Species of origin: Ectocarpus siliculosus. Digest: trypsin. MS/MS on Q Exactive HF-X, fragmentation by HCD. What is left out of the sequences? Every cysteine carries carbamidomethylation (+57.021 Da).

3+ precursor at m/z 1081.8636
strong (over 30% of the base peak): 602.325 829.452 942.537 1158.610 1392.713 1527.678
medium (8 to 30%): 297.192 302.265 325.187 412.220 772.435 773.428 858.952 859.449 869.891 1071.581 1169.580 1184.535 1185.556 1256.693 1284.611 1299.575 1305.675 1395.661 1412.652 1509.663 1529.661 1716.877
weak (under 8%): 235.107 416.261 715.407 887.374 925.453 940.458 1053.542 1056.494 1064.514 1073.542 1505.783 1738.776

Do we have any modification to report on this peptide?
No, none.

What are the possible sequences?
EVDPTVFHMLNEDPGGISFSEIGGLGEQIR
Assignment confidence: firm, 99%

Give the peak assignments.
SF internal (235.107); PGGI internal (325.187); PGGIS internal (412.220); y3 (416.261); y5 (602.325); y6 (715.407); y7 (772.435); y8 (829.452); y17 2+ (858.952); y17 2+ isotope (859.449); b16 2+ (869.891); y9 (942.537); b9 (1056.494); y10 (1071.581); y11 (1158.610); y12 (1305.675); y13 (1392.713); b12 (1412.652); y14 (1505.783); b13-H2O (1509.663); b13 (1527.678); y17 (1716.877); b16 (1738.776)

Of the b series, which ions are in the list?
b9, b12, b13 and b16.

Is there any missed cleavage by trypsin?
No missed cleavages.